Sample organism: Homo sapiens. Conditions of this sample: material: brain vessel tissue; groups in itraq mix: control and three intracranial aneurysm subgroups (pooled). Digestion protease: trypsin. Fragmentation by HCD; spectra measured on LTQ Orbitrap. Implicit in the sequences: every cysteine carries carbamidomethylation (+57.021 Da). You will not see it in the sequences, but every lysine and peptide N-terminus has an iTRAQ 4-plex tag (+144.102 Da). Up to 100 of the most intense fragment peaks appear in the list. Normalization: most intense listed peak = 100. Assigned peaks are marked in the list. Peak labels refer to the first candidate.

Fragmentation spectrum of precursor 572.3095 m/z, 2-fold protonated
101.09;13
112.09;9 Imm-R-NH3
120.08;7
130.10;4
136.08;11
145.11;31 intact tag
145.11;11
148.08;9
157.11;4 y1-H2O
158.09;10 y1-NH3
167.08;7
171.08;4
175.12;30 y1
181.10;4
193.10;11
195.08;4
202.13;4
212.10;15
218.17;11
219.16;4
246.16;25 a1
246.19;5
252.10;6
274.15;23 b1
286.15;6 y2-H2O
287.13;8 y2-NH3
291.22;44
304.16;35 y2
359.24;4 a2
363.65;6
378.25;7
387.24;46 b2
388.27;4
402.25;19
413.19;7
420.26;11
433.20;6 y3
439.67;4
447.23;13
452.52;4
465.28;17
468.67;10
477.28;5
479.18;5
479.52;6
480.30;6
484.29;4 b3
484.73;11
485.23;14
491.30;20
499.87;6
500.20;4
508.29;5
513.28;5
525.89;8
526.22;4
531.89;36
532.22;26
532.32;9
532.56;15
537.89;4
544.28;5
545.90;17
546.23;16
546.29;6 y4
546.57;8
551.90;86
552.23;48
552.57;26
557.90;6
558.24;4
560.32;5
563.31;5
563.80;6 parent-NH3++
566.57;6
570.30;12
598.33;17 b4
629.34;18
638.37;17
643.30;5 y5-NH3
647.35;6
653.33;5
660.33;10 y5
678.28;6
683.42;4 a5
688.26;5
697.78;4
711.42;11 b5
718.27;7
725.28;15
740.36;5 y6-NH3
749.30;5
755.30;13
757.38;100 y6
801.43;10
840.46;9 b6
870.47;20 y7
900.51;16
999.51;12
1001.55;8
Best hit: ELPNIEER
Confidence: 99%
PTMs: only the fixed ones | Bonds covered: 7 of 7 | From protein: Collagen alpha-3(VI) chain (COL6A3, P12111) | Residues the ladder does not order: none